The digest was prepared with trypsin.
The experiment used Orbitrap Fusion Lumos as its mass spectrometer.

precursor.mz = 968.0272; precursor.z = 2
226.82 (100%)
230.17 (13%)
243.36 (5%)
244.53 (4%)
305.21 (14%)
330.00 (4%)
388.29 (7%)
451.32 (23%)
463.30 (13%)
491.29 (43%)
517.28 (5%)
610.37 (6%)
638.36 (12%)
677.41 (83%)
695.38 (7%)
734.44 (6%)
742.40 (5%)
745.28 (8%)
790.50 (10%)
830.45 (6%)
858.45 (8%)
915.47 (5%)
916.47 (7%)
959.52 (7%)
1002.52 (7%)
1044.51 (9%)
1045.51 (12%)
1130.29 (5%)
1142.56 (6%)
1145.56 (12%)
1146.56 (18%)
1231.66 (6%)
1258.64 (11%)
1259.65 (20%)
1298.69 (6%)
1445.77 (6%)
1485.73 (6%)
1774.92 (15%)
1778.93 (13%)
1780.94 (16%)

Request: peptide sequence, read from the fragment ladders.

Precursor m/z = 968.0272, charge = 2+, neutral mass = 1934.040 Da.

y-ion ladder, read starting at the C-terminus, from H2O plus a proton (19.018):
y1 451.32: +432.30 = K(+304.21)
y3 677.41: +226.09 = a gap that may be E + P (this step gives no order)
y4 790.50: +113.09 = L/I
Between the last y ion and the whole peptide (MH+): 1144.55 = a stretch that the mass alone does not identify

Start at 1.007 (a proton) and follow the b series from the N-terminus:
b1 491.29: +490.28 = W with the terminal +304.21
b2 638.36: +147.07 = F
b3 695.38: +57.02 = G
b4 858.45: +163.07 = Y
b5 915.47: +57.02 = G
b6 1044.51: +129.04 = E
b7 1145.56: +101.05 = T
b8 1258.64: +113.08 = L/I
Interval from the last b ion to the full peptide (MH+ less H2O): 658.40 = a stretch that the mass alone does not identify

The steps fix [TMTpro]-WFGYGETL<gap 226.09>K[TMTpro], where a mass stands for residues that they leave open. Leu and Ile weigh the same, so both are written L.

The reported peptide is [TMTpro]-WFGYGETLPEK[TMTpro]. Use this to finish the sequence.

226.09 Da is PE, whose residues add up to 226.095.
The peptide's calculated mass is 1934.043 Da.

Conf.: 99%
Matched peaks: 305.21 = tag ion, 451.32 = y1, 463.30 = a1, 491.29 = b1, 610.37 = a2, 638.36 = b2, 677.41 = y3, 695.38 = b3, 790.50 = y4, 830.45 = a4, 858.45 = b4, 915.47 = b5, 959.52 = parent-NH3++, 1044.51 = b6, 1045.51 = b6 M+1, 1145.56 = b7, 1258.64 = b8